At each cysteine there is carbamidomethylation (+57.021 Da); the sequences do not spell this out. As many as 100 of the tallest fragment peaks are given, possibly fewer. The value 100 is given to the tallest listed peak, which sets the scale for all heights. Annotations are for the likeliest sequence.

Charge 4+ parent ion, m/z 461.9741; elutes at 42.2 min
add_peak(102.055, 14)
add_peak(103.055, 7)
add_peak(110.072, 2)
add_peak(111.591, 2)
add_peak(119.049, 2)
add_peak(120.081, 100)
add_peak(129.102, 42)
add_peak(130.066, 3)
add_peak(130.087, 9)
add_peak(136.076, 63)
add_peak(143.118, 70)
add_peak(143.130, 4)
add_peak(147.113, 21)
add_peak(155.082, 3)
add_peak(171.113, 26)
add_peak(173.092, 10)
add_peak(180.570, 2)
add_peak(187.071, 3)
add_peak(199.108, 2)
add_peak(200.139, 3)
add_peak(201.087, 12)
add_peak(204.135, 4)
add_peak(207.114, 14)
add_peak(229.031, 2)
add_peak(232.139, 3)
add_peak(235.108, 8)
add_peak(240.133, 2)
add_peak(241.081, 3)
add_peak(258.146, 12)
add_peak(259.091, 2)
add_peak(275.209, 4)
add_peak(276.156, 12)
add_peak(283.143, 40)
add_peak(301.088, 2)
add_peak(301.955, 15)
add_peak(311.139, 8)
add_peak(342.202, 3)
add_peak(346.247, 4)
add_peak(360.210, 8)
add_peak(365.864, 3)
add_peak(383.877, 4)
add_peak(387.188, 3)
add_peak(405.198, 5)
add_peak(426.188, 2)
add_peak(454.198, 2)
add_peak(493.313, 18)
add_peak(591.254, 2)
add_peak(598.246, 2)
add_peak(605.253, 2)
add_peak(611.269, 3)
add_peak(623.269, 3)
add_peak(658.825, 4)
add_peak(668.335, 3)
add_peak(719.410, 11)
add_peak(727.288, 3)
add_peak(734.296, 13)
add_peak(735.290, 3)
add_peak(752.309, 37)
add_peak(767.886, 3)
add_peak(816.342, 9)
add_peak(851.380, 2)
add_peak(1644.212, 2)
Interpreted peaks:
y1 147.11
y2 275.21
y3 346.25
y4 493.31
y6 719.41
y6(2+) 360.21
y13(2+) 767.89
b2 311.14
y1-H2O 129.10
y1-NH3 130.09
y11-H2O(2+) 658.83
a2 283.14
int. AE-CO 173.09
int. AK 200.14
int. AE 201.09
int. YA-CO 207.11
int. YA 235.11
int. EK-H2O 240.13
int. EE-H2O 241.08
int. EK 258.15
int. EE 259.09
int. EEK 387.19
imm(E) 102.06
imm(F) 120.08
imm(Y) 136.08
Suggested sequence: FYAEEEKNDPEFAKK (prob. 90%)
Mods: none
Chemical formula: C84H121N19O28
Theoretical neutral mass: 1843.8628 Da
Mass error: +2.4 ppm
Explained intensity: 61%
Backbone bonds with an ion: 6 of 14
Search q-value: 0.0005

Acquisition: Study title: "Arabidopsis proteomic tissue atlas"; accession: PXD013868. This sample is of Arabidopsis thaliana origin. Experimental condition: strain: Columbia-0; genotype: wild type. Digestion of the proteins employed trypsin. MS2 spectra: HCD, acquired on Q Exactive HF.